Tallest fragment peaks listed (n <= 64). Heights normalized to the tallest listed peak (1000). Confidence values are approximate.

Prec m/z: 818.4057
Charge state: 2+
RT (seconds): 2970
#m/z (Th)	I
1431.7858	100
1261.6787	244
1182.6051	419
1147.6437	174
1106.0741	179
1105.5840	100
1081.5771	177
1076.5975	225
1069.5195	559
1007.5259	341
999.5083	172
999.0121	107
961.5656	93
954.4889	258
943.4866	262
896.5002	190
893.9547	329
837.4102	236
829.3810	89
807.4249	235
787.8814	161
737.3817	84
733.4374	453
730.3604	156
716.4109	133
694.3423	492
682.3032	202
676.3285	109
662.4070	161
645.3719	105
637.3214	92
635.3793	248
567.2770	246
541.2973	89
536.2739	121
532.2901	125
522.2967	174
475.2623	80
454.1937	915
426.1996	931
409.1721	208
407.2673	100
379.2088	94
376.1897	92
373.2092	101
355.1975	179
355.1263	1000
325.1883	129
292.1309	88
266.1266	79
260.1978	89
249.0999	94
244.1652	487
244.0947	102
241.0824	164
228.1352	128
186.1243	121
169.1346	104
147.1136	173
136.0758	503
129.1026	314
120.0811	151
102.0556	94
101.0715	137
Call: [Gln->pyro-Glu]-QENVLDFIGTYEPK (tentative); alternatively [Gln->pyro-Glu]-QENVIDFIGTYEPK (tentative)
I/L variants: identical fragment masses.
Observed mass: 1634.797 Da
Annotated peaks, assuming the first:
y1	147.1136
y2	244.1652
y3	373.2092
y4	536.2739
y5	637.3214
y6	694.3423
y7	807.4249
y8	954.4889
y9	1069.5195
y10	1182.6051
b2	241.0824
b3	355.1263
b4	454.1937
b5	567.2770
b6	682.3032
b7	829.3810
y1-18	129.1026
y3-18	355.1975
y6-18	676.3285
a4	426.1996
EN internal	244.0947
LDF internal	376.1897
imm(Q)	101.0715
imm(E)	102.0556
imm(F)	120.0811
imm(Y)	136.0758

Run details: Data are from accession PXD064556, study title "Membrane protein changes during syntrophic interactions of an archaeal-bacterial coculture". Species in the dataset: Nitratidesulfovibrio vulgaris str. Hildenborough and Methanococcus maripaludis S2. Experimental condition: treatment: monoculture; material: whole cells; medium: CCMA medium, anaerobic, 37 °C; time: stationary phase. Protease used: trypsin. Instrument used: Orbitrap Exploris 480. Fragmentation used: HCD.